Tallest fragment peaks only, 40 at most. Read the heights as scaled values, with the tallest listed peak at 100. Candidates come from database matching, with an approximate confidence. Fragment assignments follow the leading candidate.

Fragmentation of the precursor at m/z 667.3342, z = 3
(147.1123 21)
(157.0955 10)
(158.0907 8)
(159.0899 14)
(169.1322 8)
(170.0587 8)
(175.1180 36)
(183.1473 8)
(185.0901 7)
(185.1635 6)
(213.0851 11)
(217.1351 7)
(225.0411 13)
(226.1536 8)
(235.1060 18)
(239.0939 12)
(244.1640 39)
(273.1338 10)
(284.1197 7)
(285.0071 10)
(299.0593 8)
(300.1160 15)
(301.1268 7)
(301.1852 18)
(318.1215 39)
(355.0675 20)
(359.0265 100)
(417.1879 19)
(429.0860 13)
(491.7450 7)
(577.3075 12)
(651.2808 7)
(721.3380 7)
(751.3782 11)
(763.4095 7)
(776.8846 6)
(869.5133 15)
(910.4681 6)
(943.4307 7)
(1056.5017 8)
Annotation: y1 +K = 147.11, y2 +P = 244.16, y7 = 763.41, y8 +F = 910.47, y13++ = 751.38, b2 +SP = 185.09, b3 +D = 300.12, b13++ = 721.34, y2-H2O = 226.15, a2 = 157.10, int(PDA) = 284.12
Interpretation: SPDAKPVEEHFGFLMAPK
Confidence: probable, 90%
Modifications: none | Molecular formula: C92H138N22O26S | Calculated mass: 1998.9873 Da | Source protein: Putative Cytochrome P450 (NITMOv2_0520, A0A0K2G7L5) | Residues: 467-484 | Protein's organism: Nitrospira moscoviensis | Measured neutral mass: 1998.981 Da | Stretches of unproven order: S1-P2, A4-K5, P6-H10, G12-F13, L14-A16

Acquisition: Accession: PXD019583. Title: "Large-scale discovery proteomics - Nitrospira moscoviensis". The biological material was derived from Nitrospira moscoviensis. Recorded for this sample: run type: fraction series; strain: M-1; genome: NZ_CP011801.1; material: cells; medium: NOB mineral salts medium with nitrite; setting: membrane bioreactor, steady state; extract: soluble protein fraction, high pH reversed-phase fractionated; fraction: high pH fraction 6. Peptides were generated by digestion with trypsin. The mass spectrometer used for acquisition was Q Exactive.